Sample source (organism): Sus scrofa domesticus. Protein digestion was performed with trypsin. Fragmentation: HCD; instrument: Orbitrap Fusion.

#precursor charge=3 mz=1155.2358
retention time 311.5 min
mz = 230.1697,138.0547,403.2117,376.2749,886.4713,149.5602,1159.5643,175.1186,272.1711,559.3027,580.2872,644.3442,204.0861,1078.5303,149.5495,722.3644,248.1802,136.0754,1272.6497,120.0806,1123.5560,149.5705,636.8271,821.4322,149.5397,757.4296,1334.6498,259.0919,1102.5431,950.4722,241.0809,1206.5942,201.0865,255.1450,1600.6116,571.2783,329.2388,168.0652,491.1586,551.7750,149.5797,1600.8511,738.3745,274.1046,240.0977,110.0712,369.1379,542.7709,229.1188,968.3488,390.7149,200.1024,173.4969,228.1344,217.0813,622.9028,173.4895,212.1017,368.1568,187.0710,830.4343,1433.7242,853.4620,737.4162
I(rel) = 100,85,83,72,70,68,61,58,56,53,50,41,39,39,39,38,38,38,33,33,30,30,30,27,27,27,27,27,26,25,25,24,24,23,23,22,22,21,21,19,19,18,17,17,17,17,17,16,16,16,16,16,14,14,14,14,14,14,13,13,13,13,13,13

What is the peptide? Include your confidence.
[TMT6plex]-VAEDLESEGLMAEEVQAVQQQEVYGVMPR
Confidence in the match: high, 99%
Other possibilities: none

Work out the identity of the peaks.
ion	m/z
y1	175.1186
y2	272.1711
y3	403.2117
y5	559.3027
y6	722.3644
y7	821.4322
y8	950.4722
y9	1078.5303
y10	1206.5942
y11	1334.6498
y12	1433.7242
b1	329.2388
b4	644.3442
b5	757.4296
b6	886.4713
b8	1102.5431
b9	1159.5643
b10	1272.6497
y2-NH3	255.1450
internal EG	187.0710
internal QA	200.1024
internal AE	201.0865
internal ES	217.0813
internal VQ	228.1344
internal DL	229.1188
internal EE-H2O	241.0809
internal EE	259.0919
internal SEG	274.1046
imm(Y)	136.0754
whole tag	230.1697